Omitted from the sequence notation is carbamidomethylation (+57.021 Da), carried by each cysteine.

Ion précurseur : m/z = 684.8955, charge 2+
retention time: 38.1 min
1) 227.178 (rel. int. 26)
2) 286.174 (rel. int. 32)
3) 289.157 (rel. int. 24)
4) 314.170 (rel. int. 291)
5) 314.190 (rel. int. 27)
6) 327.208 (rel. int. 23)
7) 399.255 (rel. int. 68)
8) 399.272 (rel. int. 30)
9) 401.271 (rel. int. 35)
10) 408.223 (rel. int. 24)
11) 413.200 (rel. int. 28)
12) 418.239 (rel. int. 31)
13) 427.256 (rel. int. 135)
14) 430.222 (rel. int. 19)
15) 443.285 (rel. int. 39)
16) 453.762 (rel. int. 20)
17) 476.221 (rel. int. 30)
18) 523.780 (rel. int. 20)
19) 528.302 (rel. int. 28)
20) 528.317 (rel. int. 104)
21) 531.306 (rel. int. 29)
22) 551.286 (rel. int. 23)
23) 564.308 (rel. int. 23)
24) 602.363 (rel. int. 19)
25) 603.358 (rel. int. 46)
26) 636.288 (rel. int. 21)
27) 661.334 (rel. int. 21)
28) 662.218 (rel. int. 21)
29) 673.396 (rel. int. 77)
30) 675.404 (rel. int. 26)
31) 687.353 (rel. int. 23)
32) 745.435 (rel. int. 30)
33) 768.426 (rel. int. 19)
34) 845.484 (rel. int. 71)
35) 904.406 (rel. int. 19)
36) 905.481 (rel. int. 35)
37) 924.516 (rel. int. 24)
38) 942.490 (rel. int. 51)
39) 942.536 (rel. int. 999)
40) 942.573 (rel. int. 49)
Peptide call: IAEIPTAAALGVSR (probable)
Modified residues: none; Monoisotopic mass: 1367.7773 Da; Error: -0.6 ppm; Matched intensity: 67%; Protein: Transcriptional regulator vanR (vanR, A0A0H3C9V9); Position in protein: 31-44; Taxon: Caulobacter vibrioides; Precursor neutral mass: 1367.776 Da; Order taken from the database: I1-E3, T6-A7, A9-L10, G11-R14
Ion assignments: 418.239 -> y4; 602.363 -> y6; 673.396 -> y7; 845.484 -> y9; 942.536 -> y10; 528.317 -> y11^2+; 314.170 -> b3; 427.256 -> b4; 924.516 -> y10-H2O; 286.174 -> a3

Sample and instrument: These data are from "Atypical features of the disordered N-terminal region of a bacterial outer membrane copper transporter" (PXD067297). In terms of species, the sample is from Caulobacter vibrioides NA1000. The sample: strain: NA1000; medium: PYE. The protease used was trypsin. Instrument of acquisition: timsTOF Pro.